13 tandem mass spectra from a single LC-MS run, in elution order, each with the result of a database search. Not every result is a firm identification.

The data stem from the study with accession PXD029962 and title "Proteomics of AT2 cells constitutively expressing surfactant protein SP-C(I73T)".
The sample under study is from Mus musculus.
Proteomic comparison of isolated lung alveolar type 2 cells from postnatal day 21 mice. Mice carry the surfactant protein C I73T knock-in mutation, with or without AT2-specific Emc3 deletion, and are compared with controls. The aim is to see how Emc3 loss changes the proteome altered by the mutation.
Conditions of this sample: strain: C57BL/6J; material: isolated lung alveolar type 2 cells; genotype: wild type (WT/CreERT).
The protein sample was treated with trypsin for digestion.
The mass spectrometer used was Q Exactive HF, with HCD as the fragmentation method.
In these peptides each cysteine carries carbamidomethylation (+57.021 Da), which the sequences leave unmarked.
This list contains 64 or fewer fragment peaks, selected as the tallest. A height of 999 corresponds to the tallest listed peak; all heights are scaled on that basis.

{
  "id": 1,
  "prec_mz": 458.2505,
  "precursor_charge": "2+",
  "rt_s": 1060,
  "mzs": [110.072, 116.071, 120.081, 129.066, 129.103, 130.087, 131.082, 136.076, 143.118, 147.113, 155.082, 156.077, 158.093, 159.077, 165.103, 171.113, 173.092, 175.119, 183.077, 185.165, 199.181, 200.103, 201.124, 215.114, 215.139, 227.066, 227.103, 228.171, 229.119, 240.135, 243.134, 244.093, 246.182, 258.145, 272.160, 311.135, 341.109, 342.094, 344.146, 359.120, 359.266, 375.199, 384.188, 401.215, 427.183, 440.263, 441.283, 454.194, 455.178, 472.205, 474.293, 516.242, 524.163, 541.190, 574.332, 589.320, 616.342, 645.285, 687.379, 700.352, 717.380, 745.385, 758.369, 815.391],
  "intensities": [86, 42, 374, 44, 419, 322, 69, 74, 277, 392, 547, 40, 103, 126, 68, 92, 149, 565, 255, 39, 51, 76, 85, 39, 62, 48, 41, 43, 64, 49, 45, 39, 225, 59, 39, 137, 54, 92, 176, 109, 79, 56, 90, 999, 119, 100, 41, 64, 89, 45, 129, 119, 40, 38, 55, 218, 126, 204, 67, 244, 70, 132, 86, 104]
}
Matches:
- AVEGAIAER 0.75
Annotated peaks: a2 at 143.118; y1-NH3 at 158.093; b2 at 171.113; y1 at 175.119; a3 at 272.160; y3 at 375.199; y6 at 616.342; y7 at 745.385

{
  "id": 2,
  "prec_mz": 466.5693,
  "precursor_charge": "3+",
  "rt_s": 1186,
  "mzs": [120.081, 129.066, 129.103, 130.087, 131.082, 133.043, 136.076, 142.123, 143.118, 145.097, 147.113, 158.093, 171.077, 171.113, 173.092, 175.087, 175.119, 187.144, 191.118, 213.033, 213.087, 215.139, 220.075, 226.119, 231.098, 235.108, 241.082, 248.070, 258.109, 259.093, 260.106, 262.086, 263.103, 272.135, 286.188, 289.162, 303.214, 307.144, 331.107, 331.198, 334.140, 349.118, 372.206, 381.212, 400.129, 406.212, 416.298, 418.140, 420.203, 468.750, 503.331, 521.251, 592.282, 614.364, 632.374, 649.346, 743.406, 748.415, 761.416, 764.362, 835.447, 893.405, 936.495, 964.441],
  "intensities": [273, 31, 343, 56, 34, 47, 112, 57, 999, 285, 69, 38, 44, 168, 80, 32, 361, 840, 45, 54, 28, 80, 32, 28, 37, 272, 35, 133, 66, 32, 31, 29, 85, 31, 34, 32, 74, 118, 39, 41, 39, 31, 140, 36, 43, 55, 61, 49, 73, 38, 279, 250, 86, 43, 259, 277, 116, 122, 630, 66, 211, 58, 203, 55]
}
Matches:
- TLSCTSVKTMNR 0.99
Chemical formula: C55H100N18O20S2
Annotated peaks: Imm-C(cam) at 133.043; y1-NH3 at 158.093; y1 at 175.119; a2 at 187.144; b2 at 215.139; y2-NH3 at 272.135; y2 at 289.162; int. SCT-H2O at 331.107; int. SCT at 349.118; y3 at 420.203; y8^2+ at 468.750; y4 at 521.251; y10^2+ at 592.282; y5 at 649.346; y6 at 748.415; y7 at 835.447; y8 at 936.495

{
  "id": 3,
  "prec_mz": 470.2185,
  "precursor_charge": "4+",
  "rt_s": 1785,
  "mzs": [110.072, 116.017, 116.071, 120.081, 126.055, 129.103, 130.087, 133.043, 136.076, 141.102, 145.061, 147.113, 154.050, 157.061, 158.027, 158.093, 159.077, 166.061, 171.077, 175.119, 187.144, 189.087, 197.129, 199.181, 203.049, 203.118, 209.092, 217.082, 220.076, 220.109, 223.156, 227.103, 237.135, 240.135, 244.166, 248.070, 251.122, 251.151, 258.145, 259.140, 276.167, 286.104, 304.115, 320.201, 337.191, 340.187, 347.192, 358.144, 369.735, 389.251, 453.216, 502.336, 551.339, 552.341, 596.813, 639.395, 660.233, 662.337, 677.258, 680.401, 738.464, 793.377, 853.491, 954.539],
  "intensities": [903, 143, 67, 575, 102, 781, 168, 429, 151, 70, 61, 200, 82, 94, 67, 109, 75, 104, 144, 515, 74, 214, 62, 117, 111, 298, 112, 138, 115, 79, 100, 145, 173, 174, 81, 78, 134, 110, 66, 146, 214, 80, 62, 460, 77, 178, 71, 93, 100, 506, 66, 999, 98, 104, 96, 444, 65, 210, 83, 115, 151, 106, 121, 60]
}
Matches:
- CSEKGDCSTDVHLITR 0.99
Chemical formula: C74H124N24O29S2
Protein match: Centrosomal protein of 135 kDa (Cep135, Q6P5D4)
Organism: Mus musculus
Annotated peaks: Imm-H at 110.072; a1 at 133.043; y1-NH3 at 158.093; int. ST-H2O at 171.077; y1 at 175.119; int. ST at 189.087; int. SE at 217.082; a2 at 220.076; int. HL-CO at 223.156; int. VH at 237.135; int. EK-H2O at 240.135; b2 at 248.070; int. HL at 251.151; int. EK at 258.145; y2-NH3 at 259.140; y2 at 276.167; int. STD-H2O at 286.104; int. STD at 304.115; y5^2+ at 320.201; y6^2+ at 369.735; y3 at 389.251; y4 at 502.336; y5 at 639.395; b6-NH3 at 660.233; b6 at 677.258; y6 at 738.464; y7 at 853.491; y8 at 954.539

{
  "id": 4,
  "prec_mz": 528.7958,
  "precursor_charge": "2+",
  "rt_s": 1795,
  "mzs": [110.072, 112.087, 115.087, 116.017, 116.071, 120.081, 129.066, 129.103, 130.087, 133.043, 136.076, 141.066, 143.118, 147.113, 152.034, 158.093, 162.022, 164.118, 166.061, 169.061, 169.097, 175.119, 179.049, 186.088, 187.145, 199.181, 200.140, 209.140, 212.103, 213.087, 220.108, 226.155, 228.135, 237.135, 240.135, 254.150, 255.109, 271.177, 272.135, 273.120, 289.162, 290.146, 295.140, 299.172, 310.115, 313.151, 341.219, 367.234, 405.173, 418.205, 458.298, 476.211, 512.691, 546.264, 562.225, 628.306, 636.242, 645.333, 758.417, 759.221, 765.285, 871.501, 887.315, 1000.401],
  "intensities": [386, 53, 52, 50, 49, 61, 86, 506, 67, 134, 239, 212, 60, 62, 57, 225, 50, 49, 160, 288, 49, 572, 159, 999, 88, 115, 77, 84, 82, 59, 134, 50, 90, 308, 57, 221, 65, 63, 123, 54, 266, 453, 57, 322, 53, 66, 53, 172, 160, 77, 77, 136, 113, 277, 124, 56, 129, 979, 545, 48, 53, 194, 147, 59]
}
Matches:
- ANLIVQENR 0.99
Chemical formula: C44H77N15O15
Protein match: Dynein axonemal heavy chain 5 (Dnah5, Q8VHE6)
Organism: Mus musculus
Annotated peaks: Imm-R-NH3 at 112.087; a2 at 158.093; b2-NH3 at 169.061; y1 at 175.119; b2 at 186.088; int. NL-CO at 200.140; int. NL at 228.135; a3 at 271.177; y2-NH3 at 272.135; y2 at 289.162; b3 at 299.172; int. NLI at 341.219; y3 at 418.205; y4 at 546.264; y5-NH3 at 628.306; y5 at 645.333; y6 at 758.417; y7 at 871.501
Likely interfering peptide: VHKECCHGDLLECADDR (4+), giving b2 at 237.135; y2 at 290.146; y3 at 405.173; y4 at 476.211; y5 at 636.242; y6 at 765.285

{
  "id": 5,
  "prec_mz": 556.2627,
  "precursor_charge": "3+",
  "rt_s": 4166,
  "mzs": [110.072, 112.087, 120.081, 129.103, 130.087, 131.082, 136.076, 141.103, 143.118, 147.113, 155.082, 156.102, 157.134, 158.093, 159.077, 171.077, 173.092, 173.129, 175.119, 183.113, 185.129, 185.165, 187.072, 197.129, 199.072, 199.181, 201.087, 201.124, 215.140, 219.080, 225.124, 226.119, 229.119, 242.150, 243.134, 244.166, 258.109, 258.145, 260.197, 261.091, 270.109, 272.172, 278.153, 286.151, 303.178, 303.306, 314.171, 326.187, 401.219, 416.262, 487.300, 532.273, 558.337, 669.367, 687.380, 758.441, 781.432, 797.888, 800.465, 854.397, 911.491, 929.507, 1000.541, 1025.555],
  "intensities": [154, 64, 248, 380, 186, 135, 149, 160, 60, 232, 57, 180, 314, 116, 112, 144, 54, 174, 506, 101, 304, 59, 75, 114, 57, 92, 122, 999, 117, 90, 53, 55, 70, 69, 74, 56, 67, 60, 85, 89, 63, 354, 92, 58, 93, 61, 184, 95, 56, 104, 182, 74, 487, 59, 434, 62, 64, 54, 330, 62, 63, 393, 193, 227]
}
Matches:
- DISAMEEEKDQLMK 0.60
Annotated peaks: y1-H2O at 129.103; y1-NH3 at 130.087; y1 at 147.113; a2 at 201.124; b2 at 229.119; y2 at 278.153

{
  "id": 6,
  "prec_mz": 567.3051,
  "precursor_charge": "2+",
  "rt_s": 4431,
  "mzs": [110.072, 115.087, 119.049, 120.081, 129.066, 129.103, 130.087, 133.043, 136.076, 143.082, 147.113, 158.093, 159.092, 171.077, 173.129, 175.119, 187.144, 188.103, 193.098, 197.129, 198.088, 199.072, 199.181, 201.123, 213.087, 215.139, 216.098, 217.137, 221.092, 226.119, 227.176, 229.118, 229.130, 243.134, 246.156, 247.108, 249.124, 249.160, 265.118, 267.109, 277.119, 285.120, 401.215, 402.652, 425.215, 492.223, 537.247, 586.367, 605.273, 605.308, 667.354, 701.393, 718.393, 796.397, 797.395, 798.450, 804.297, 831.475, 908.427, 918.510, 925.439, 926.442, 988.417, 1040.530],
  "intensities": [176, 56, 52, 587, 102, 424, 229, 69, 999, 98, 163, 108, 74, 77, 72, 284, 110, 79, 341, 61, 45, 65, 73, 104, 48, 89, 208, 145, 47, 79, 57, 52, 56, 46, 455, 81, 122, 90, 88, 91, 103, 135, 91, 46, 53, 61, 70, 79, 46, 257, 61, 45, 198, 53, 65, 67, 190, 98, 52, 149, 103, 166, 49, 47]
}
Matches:
- NTSLIIMDAR 0.99
Chemical formula: C47H84N14O16S
Protein match: Ubiquitin carboxyl-terminal hydrolase 8 (Usp8, Q80U87)
Organism: Mus musculus
Annotated peaks: y1-NH3 at 158.093; y1 at 175.119; a2 at 188.103; b2-H2O at 198.088; b2-NH3 at 199.072; b2 at 216.098; y2-NH3 at 229.130; y2 at 246.156; b3-H2O at 285.120; y4 at 492.223; y5 at 605.308; y6 at 718.393; y7 at 831.475; y8 at 918.510
Likely interfering peptide: GYFEYIEENKYSR (3+), giving b2 at 221.092; y3 at 425.215; y5 at 667.354; y6 at 796.397; y7 at 925.439

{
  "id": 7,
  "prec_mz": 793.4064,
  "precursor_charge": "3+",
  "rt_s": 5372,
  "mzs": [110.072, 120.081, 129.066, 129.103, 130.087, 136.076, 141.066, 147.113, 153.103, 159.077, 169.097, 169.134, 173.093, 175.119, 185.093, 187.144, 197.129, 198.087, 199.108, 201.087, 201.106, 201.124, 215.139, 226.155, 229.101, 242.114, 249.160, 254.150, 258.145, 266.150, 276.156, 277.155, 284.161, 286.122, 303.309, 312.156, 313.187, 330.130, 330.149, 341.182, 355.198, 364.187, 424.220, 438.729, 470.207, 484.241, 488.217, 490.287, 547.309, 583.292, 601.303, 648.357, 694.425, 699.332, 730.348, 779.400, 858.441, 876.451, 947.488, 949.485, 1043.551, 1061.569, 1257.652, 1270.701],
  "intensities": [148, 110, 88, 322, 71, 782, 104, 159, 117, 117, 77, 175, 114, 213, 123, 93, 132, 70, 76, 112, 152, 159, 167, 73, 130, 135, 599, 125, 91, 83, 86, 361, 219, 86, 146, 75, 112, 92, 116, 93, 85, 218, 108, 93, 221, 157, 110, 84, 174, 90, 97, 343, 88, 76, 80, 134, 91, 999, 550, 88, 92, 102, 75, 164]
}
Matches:
- YLSPVSAEGAQGGTIAPMTGTIEK 0.90
Chemical formula: C103H168N26O36S
Protein match: Methylcrotonoyl-CoA carboxylase subunit alpha, mitochondrial (Mccc1, Q99MR8)
Organism: Mus musculus
Annotated peaks: int. GA at 129.066; y1-H2O at 129.103; y1-NH3 at 130.087; Imm-Y at 136.076; int. SA-H2O at 141.066; y1 at 147.113; int. SA at 159.077; int. AP at 169.097; int. PV-CO at 169.134; int. AE-CO at 173.093; int. SP at 185.093; int. TI-CO at 187.144; int. PV at 197.129; int. AE at 201.087; int. PM-CO at 201.106; int. LS at 201.124; int. TI at 215.139; int. PM at 229.101; a2 at 249.160; y2-H2O at 258.145; int. SPV-H2O at 266.150; y2 at 276.156; b2 at 277.155; int. SPV at 284.161; int. PMT at 330.149; int. PVSA at 355.198; b3 at 364.187; y8^2+ at 438.729; int. PVSAE at 484.241; int. PMTGT at 488.217; y4 at 490.287; y5 at 547.309; int. PMTGTI at 601.303; y6 at 648.357; y7 at 779.400; y8-H2O at 858.441; y8 at 876.451; y9 at 947.488; y10-NH3 at 1043.551; y13-H2O at 1257.652

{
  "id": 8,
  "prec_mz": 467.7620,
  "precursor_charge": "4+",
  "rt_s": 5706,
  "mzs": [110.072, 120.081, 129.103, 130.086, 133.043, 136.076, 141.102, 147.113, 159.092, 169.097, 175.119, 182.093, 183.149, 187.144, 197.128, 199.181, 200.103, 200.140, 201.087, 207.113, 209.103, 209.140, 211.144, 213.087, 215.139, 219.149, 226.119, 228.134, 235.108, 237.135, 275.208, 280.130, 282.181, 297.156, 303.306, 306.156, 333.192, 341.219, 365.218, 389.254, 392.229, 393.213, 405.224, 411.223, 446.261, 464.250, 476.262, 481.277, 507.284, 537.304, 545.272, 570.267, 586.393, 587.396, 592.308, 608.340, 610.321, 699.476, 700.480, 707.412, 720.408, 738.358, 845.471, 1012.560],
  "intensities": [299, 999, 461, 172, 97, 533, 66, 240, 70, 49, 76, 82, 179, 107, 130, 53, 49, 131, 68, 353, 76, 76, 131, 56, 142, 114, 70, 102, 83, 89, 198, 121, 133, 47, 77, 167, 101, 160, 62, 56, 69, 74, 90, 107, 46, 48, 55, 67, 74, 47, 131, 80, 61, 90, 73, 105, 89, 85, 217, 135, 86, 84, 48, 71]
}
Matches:
- QAPLAEFVPAHVAFDKK 0.90
Chemical formula: C88H134N22O23
Protein match: EF-hand domain-containing protein 1 (Efhc1, Q9D9T8)
Organism: Mus musculus
Annotated peaks: Imm-H at 110.072; Imm-F at 120.081; y1-H2O at 129.103; y1-NH3 at 130.086; y1 at 147.113; b2-H2O at 182.093; b2 at 200.103; y2 at 275.208; b3-NH3 at 280.130; int. APL at 282.181; b3 at 297.156; int. PAH at 306.156; b4-H2O at 392.229; b4-NH3 at 393.213; int. VPAH at 405.224; int. PLAE at 411.223; b5-NH3 at 464.250; int. PAHVA at 476.262; b5 at 481.277; y4 at 537.304; b6-H2O at 592.308; y5 at 608.340; b6 at 610.321; y6 at 707.412; y9 at 1012.560

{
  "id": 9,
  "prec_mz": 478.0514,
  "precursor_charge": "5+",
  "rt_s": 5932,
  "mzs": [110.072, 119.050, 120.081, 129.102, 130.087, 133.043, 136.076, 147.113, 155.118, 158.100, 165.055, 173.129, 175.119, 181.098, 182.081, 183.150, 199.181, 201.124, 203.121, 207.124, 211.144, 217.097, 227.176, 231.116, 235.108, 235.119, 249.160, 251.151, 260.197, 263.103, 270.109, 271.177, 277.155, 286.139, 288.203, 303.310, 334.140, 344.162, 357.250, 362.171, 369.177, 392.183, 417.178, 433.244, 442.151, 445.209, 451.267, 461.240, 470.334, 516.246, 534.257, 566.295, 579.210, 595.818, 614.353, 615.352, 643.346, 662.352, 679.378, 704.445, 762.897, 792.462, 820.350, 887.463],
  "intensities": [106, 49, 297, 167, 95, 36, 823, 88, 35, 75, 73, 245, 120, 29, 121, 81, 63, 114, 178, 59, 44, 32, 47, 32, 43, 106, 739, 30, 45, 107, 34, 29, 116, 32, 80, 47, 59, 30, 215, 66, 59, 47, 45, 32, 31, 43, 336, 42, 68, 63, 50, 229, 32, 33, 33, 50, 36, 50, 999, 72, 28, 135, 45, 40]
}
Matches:
- TVFDAVMVCSGHHIQPHLPLK 0.90
Chemical formula: C107H168N30O28S2
Protein match: Dimethylaniline monooxygenase [N-oxide-forming] 2 (Fmo2, Q8K2I3)
Organism: Mus musculus
Annotated peaks: Imm-H at 110.072; Imm-F at 120.081; y1-H2O at 129.102; y1-NH3 at 130.087; Imm-C(cam) at 133.043; y1 at 147.113; a2 at 173.129; b2 at 201.124; y2 at 260.197; int. DAV at 286.139; int. FDA at 334.140; y3 at 357.250; int. VFD at 362.171; int. DAVM at 417.178; int. CSGH at 442.151; b4-H2O at 445.209; y4 at 470.334; b5-H2O at 516.246; b5 at 534.257; y6 at 704.445
Likely interfering peptide: YILDYLR (2+), giving y1 at 175.119; b2 at 277.155; y2 at 288.203; y3 at 451.267; y4 at 566.295; y5 at 679.378; y6 at 792.462

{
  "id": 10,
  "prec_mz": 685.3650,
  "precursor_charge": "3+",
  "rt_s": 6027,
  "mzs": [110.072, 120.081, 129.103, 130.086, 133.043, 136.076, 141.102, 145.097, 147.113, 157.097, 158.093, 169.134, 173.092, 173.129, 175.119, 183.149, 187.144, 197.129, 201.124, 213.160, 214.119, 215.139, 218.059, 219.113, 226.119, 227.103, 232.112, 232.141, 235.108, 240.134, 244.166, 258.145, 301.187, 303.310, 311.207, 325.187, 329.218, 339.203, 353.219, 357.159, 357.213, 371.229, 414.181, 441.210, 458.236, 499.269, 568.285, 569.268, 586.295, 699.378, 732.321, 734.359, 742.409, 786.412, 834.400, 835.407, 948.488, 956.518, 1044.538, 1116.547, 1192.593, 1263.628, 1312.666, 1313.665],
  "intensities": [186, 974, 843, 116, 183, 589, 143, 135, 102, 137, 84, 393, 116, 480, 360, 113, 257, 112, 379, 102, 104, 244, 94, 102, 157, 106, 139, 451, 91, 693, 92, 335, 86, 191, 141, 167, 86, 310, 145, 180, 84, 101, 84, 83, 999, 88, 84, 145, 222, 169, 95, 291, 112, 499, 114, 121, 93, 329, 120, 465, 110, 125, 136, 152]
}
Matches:
- GVTVLSGQPVCGLSLQPEGR 0.99
Chemical formula: C87H148N26O29S
Protein match: Protoporphyrinogen oxidase (Ppox, P51175)
Organism: Mus musculus
Annotated peaks: a2 at 129.103; Imm-C(cam) at 133.043; b2 at 157.097; y1-NH3 at 158.093; int. PV-CO at 169.134; int. VT-CO at 173.129; y1 at 175.119; int. PV at 197.129; int. VT at 201.124; int. VL at 213.160; int. CG at 218.059; int. QP at 226.119; int. PE at 227.103; y2 at 232.141; b3-H2O at 240.134; b3 at 258.145; int. QPV at 325.187; a4 at 329.218; b4-H2O at 339.203; int. PVC at 357.159; b4 at 357.213; int. GLSL at 371.229; int. PVCG at 414.181; y4-NH3 at 441.210; y4 at 458.236; y5-H2O at 568.285; y5-NH3 at 569.268; y5 at 586.295; y6 at 699.378; b8 at 742.409; y7 at 786.412; y9 at 956.518; y10 at 1116.547; y12 at 1312.666; y12 isotope at 1313.665

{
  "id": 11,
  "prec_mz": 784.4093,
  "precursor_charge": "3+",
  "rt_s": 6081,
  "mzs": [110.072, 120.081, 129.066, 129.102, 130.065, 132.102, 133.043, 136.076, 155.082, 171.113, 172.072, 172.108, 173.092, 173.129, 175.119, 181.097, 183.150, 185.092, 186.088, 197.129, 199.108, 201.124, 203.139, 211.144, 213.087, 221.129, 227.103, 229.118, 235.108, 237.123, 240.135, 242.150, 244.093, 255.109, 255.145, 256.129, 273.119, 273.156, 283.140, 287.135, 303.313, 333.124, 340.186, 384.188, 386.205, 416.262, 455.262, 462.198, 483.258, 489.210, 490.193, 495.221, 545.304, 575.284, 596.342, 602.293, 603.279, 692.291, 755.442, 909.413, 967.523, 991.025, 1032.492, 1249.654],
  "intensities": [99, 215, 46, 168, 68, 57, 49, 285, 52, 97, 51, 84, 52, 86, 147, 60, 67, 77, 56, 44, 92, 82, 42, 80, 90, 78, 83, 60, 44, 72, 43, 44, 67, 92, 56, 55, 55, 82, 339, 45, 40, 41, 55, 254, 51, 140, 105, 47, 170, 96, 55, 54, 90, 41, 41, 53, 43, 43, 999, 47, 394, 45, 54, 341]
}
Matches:
- GNTYALPTGQVPGQPDPLELQR 0.90
Chemical formula: C103H163N29O34
Annotated peaks: Imm-Y at 136.076; int. PG at 155.082; int. PT-CO at 171.113; b2 at 172.072; y1 at 175.119; int. PT-H2O at 181.097; int. LP-CO at 183.150; int. PD-CO at 185.092; int. GQ at 186.088; int. VP at 197.129; int. PT at 199.108; int. LP at 211.144; int. PD at 213.087; int. YA at 235.108; int. LQ at 242.150; b3-H2O at 255.109; int. PTG at 256.129; b3 at 273.119; y4^2+ at 273.156; int. PGQ at 283.140; int. TGQ at 287.135; int. PLE at 340.186; int. PTGQ at 384.188; int. TGQV at 386.205; y3 at 416.262; int. PTGQV at 483.258; b5-H2O at 489.210; b5-NH3 at 490.193; int. PGQPD at 495.221; y4 at 545.304; b6-H2O at 602.293; b6-NH3 at 603.279; y6 at 755.442; y8 at 967.523; y11 at 1249.654

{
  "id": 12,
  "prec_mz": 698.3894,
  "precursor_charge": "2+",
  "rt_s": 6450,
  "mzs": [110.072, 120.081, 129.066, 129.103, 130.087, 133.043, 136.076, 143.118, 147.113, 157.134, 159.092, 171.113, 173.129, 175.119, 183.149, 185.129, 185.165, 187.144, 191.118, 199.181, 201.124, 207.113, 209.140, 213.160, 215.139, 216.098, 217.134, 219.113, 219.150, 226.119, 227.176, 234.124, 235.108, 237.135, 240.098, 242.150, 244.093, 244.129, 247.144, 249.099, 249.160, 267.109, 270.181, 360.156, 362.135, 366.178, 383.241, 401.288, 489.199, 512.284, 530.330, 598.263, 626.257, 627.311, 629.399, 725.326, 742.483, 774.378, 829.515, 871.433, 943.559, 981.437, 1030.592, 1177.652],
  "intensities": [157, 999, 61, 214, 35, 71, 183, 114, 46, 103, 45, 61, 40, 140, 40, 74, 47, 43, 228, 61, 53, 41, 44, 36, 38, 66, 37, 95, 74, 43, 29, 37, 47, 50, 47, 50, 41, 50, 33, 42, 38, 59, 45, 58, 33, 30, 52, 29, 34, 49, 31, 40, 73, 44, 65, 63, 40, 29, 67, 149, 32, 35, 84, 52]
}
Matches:
- AFFSNSLVELIR 0.99
Chemical formula: C65H102N16O18
Protein match: Mucin-4 (Muc4, Q8JZM8)
Organism: Mus musculus
Annotated peaks: Imm-F at 120.081; y1 at 175.119; a2 at 191.118; b2 at 219.113; b3 at 366.178; y3 at 401.288; y4 at 530.330; y5 at 629.399; y6 at 742.483; y7 at 829.515; y8 at 943.559; y9 at 1030.592; y10 at 1177.652

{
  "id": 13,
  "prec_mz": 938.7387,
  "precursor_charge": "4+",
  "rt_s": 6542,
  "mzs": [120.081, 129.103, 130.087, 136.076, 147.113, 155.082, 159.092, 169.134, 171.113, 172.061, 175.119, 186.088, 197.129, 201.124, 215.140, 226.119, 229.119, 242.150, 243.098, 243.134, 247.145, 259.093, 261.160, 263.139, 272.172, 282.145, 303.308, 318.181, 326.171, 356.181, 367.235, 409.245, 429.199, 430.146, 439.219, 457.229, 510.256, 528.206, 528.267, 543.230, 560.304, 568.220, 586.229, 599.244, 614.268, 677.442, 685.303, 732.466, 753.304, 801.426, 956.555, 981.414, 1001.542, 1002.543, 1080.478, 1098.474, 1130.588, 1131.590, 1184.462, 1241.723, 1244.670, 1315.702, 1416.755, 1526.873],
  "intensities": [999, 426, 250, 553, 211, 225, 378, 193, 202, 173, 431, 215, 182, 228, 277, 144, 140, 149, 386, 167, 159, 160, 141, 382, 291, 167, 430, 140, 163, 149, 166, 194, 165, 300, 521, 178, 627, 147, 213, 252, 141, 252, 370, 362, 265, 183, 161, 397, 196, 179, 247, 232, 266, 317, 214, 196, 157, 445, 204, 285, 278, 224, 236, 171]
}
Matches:
- MDGGPGAPGSGDNAPTTEALFVALGAGVTALSHPLLYVK 0.60
Annotated peaks: Imm-F at 120.081; y1-H2O at 129.103; y1-NH3 at 130.087; Imm-Y at 136.076; y1 at 147.113; int. GAG at 186.088; int. PGA at 226.119; int. ALG at 242.150; int. FVA at 318.181; y3 at 409.245; int. PTTE at 429.199; int. PGSGDN at 528.206; b7-H2O at 568.220; b7 at 586.229; y6 at 732.466; y8 at 956.555; b14 at 1184.462; y11 at 1241.723